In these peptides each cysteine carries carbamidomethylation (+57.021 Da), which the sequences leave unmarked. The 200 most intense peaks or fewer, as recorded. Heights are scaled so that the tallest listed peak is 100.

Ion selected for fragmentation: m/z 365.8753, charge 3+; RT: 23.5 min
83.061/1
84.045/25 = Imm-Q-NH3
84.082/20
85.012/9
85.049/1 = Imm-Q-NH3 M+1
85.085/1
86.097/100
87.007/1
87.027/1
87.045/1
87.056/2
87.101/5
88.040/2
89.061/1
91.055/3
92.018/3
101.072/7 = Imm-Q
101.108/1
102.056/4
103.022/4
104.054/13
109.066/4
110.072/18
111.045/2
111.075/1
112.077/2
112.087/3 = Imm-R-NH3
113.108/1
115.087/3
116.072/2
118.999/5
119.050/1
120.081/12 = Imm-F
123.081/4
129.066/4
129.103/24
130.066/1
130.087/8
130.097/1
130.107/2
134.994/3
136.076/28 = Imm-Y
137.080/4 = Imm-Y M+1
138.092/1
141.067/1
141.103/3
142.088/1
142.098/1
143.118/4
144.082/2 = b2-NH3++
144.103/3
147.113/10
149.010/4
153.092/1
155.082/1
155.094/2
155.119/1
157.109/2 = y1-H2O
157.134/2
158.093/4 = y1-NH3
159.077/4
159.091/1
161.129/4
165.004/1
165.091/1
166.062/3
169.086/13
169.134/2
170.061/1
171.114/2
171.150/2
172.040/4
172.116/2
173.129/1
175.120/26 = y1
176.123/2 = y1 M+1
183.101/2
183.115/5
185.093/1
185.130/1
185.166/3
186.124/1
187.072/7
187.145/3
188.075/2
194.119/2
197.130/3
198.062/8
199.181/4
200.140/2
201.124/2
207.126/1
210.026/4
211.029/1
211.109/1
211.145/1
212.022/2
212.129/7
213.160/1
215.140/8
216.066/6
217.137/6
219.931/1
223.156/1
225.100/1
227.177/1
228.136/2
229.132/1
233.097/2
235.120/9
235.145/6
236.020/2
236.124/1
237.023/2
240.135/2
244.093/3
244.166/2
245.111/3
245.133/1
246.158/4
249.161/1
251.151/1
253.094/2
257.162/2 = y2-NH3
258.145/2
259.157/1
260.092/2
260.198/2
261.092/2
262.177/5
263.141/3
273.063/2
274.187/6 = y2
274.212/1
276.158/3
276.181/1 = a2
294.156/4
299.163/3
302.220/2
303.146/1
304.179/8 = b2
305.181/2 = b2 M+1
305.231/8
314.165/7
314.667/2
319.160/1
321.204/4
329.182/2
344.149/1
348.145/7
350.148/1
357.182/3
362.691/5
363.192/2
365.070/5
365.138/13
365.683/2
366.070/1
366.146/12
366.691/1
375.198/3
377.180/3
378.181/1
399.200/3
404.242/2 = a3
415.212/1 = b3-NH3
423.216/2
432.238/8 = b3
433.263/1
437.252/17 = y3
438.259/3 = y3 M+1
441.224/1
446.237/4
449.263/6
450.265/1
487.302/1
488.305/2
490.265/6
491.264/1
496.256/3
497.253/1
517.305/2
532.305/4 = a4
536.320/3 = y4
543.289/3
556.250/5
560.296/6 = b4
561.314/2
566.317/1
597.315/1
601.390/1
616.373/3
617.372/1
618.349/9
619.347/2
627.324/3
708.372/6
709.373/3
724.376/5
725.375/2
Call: RFQQVYVR 0.99
Mods: none | Monoisotopic mass: 1094.5985 Da | Explained intensity: 21% | Bonds covered: 6 of 7 | From protein: Chaperone protein ClpB (clpB, Q1PWY3) | Location: 335-342 | Taxon: Kuenenia stuttgartiensis | Observed mass: 1094.604 Da | Residues whose order the peaks leave open: R1-F2

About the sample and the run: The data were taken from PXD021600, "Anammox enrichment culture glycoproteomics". The study's record names Candidatus Kuenenia stuttgartensis and Candidatus Brocadia sapporoensis. The sample: material: enrichment culture biomass. The proteins were cleaved with trypsin. Data were collected with HCD fragmentation on Q Exactive.